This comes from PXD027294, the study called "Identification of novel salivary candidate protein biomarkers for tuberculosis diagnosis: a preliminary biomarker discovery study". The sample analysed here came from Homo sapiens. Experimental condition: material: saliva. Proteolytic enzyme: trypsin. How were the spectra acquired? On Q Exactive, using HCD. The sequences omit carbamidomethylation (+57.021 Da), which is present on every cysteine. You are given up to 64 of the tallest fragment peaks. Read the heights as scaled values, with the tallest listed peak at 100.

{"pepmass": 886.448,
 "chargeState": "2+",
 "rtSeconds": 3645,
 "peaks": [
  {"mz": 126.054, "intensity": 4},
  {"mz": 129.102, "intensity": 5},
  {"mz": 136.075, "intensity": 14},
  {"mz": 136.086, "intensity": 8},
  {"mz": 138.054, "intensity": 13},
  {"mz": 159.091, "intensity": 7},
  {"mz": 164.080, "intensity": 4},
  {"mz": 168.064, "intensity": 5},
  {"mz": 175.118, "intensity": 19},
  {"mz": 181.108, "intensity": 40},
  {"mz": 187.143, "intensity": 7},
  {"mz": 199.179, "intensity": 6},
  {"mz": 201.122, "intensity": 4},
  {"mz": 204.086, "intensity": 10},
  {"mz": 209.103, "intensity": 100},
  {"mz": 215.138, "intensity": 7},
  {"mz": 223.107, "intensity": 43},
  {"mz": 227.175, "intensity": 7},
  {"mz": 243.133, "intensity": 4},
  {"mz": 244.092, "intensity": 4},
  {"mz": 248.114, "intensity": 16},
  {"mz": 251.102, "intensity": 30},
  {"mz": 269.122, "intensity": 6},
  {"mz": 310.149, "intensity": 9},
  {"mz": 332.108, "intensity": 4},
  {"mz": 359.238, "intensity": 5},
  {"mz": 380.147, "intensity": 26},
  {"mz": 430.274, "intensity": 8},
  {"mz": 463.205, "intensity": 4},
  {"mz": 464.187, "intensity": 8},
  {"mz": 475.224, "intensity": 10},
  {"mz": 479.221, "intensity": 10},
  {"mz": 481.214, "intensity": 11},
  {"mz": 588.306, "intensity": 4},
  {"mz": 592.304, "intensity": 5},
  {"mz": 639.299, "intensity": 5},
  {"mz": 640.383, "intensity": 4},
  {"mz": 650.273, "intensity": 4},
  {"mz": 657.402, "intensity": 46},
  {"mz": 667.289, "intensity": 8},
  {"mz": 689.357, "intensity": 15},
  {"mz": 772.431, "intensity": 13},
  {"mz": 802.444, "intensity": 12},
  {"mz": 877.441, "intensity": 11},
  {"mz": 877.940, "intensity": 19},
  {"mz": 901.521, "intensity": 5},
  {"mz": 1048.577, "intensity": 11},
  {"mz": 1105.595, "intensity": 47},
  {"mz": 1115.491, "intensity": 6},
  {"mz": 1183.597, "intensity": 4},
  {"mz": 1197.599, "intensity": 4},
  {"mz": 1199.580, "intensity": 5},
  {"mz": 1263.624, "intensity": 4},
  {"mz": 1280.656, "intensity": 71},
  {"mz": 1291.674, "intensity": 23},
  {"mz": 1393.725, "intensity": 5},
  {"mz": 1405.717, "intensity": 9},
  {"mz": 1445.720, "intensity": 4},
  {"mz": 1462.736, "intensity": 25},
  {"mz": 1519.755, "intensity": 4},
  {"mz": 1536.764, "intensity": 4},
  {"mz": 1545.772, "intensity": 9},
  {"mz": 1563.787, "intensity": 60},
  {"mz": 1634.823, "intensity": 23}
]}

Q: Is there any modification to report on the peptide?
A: No modifications to list.

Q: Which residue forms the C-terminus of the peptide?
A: Arginine, written R.

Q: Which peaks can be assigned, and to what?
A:
209.103: b2
1563.787: y14
1105.595: y10
657.402: y6
181.108: a2
1462.736: y13
1634.823: y15
1291.674: y11
877.940: precursor-H2O(2+) isotope
175.118: y1
136.075: Y immonium
772.431: y7
877.441: precursor-H2O(2+)
1048.577: y9
481.214: b5
1545.772: y14-H2O
310.149: b3
1405.717: y12
430.274: y4
667.289: b6
464.187: b5-NH3
159.091: W immonium
1115.491: b10
359.238: y3
639.299: a6
244.092: int DQ
463.205: b5-H2O
1445.720: y13-NH3

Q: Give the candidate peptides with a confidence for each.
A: HATGNWGYLDQVAALR (confidence 99%)